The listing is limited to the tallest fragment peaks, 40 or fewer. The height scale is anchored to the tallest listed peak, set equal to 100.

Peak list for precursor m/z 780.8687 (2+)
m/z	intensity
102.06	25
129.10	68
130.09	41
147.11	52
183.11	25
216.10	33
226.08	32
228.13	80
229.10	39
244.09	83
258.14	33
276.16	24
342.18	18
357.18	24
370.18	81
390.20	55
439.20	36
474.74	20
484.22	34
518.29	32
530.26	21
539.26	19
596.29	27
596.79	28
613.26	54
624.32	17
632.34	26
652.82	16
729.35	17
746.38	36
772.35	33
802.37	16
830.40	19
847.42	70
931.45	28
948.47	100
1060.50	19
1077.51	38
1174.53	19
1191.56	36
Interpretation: C[+39.9949]LLNETTNNKNEK [moderate, 75%]
Peak labels: 102.06 imm(E), 129.10 y1-H2O, 130.09 y1-NH3, 147.11 y1, 216.10 TN internal, 226.08 NE-H2O internal, 228.13 LN internal, 229.10 a2, 244.09 NE internal, 258.14 y2-H2O, 276.16 y2, 342.18 a3, 357.18 LNE internal, 370.18 b3, 390.20 y3, 474.74 y8^2, 484.22 b4, 518.29 y4, 530.26 y9-H2O^2, 539.26 y9^2, 596.29 y10^2, 596.79 y10^2+i, 613.26 b5, 632.34 y5, 652.82 y11^2, 729.35 y6-NH3, 746.38 y6, 772.35 p-NH3^2, 830.40 y7-NH3, 847.42 y7, 931.45 y8-NH3, 948.47 y8, 1077.51 y9, 1174.53 y10-NH3, 1191.56 y10

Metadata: Sampled organism(s): Homo sapiens. The study seeks nuclear proteins that bind specifically to nucleosomes carrying H2A lysine 119 monoubiquitination. Immobilised unmodified H2A or H2AK119ub1 mononucleosomes were incubated with SILAC light or heavy 293T nuclear extracts, and the pull-downs were combined and analysed in forward and label-swapped reverse experiments, each in duplicate. Experimental condition: strain: HEK293T; material: nuclear extract pull-down; extract: mononucleosome pull-down, in-gel digest; bait: H2AK119ub1 mononucleosome and unmodified H2A mononucleosome mixed. Enzyme: trypsin. Fragmentation was carried out by HCD, with Q Exactive as the instrument.